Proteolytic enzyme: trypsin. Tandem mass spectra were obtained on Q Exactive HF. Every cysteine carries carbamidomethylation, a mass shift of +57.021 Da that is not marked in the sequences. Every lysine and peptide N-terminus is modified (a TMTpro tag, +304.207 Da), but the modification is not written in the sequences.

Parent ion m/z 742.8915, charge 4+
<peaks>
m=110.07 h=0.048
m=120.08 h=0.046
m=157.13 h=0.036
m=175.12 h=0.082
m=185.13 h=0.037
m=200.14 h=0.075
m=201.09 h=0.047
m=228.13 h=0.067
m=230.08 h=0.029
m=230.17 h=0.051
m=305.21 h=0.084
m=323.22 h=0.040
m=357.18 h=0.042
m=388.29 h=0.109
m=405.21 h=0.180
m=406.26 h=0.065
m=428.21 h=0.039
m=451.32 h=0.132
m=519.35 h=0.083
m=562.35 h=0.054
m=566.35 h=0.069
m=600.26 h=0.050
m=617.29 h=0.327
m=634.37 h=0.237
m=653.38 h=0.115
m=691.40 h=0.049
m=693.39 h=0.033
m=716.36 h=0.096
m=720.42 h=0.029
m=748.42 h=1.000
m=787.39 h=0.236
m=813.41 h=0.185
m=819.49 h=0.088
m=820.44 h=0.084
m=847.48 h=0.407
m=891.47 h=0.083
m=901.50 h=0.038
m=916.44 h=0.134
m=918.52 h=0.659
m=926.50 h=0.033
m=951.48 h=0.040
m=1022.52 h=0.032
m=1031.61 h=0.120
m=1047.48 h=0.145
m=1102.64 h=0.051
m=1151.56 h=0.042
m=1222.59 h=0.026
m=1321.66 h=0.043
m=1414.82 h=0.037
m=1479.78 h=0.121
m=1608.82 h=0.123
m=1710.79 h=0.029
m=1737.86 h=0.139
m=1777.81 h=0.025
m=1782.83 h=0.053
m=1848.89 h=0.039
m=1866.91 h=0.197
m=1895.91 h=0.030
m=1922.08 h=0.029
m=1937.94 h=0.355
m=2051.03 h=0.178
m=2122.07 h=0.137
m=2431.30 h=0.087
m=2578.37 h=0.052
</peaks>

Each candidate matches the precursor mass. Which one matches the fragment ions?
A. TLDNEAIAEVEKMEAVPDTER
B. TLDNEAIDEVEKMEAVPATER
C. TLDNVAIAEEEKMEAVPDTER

The peptide is TLDNVAIAEEEKMEAVPDTER (C).

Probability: 99%
Fragment ions:
* 175.12 = y1
* 405.21 = y3
* 617.29 = y5
* 716.36 = y6
* 787.39 = y7
* 916.44 = y8
* 1047.48 = y9
* 1479.78 = y10
* 1608.82 = y11
* 1737.86 = y12
* 1866.91 = y13
* 1937.94 = y14
* 2051.03 = y15
* 2122.07 = y16
* 406.26 = b1
* 519.35 = b2
* 634.37 = b3
* 748.42 = b4
* 847.48 = b5
* 918.52 = b6
* 1031.61 = b7
* 1102.64 = b8
* 1922.08 = b12
* 600.26 = y5-17
* 1848.89 = y13-18
* 901.50 = b6-17
* 2431.30 = b17-18
* 720.42 = a4
* 819.49 = a5
* 157.13 = int AI-28
* 185.13 = int AI
* 201.09 = int AE
* 230.08 = int DN
* 562.35 = int EK
* 691.40 = int EEK
* 693.39 = int EKM
* 820.44 = int EEEK
* 305.21 = tag ion